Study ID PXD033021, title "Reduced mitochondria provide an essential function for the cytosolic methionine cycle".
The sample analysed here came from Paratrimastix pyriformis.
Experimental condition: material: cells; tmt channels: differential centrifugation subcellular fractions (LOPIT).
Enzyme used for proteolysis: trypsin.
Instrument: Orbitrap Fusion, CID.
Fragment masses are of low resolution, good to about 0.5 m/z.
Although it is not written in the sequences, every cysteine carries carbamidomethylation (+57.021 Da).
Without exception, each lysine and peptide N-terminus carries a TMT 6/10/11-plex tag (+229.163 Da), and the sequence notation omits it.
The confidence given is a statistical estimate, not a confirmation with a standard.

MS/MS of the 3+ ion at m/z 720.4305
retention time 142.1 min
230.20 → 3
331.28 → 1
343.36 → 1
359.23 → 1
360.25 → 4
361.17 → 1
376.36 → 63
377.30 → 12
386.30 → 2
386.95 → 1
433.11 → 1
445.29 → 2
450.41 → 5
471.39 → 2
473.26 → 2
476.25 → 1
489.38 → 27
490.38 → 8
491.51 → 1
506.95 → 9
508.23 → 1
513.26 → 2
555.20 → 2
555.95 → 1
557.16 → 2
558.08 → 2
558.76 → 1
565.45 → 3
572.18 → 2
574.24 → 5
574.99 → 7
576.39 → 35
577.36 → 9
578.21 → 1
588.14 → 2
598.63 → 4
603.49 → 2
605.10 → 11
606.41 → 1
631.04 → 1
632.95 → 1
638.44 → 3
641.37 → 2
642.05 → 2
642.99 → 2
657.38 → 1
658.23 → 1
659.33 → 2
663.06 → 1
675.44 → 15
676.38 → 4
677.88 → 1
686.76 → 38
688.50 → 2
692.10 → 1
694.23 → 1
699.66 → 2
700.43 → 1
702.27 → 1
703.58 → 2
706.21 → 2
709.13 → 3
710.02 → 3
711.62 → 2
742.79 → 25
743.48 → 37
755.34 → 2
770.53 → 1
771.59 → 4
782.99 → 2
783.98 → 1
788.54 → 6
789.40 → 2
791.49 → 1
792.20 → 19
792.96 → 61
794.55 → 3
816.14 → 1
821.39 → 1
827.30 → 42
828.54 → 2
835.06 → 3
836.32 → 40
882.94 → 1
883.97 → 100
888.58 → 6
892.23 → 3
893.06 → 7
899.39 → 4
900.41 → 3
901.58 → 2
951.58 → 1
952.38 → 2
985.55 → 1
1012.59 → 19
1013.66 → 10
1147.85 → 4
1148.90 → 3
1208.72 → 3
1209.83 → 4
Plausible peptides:
* SPVEEQLPVYIVSLK | very strong, 99%
Modifications: only the fixed ones; Elemental formula: C95[13C]8H169N19[15N]2O28; Mass error: +1.9 ppm; Matched intensity: 68%; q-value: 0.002; Protein: ornithine decarboxylase (PAPYR_4809, A0ABQ8UNI4); Organism: Paratrimastix pyriformis; Observed mass: 2158.270 Da; Residues the ladder does not order: S1-V3, E4-Q6, P8-V9
Peak labels:
376.36	y1
377.30	y1 isotope
489.38	y2
490.38	y2 isotope
506.95	b7++
513.26	b3
565.45	y8-H2O++
576.39	y3
577.36	y3 isotope
605.10	b9++
675.44	y4
676.38	y4 isotope
686.76	b10++
742.79	b11++
788.54	y5
789.40	y5 isotope
792.20	b12++
827.30	b13-H2O++
836.32	b13++
883.97	b14-H2O++
899.39	b6
900.41	b6 isotope
1012.59	b7
1013.66	b7 isotope
1147.85	y8
1148.90	y8 isotope
1208.72	b9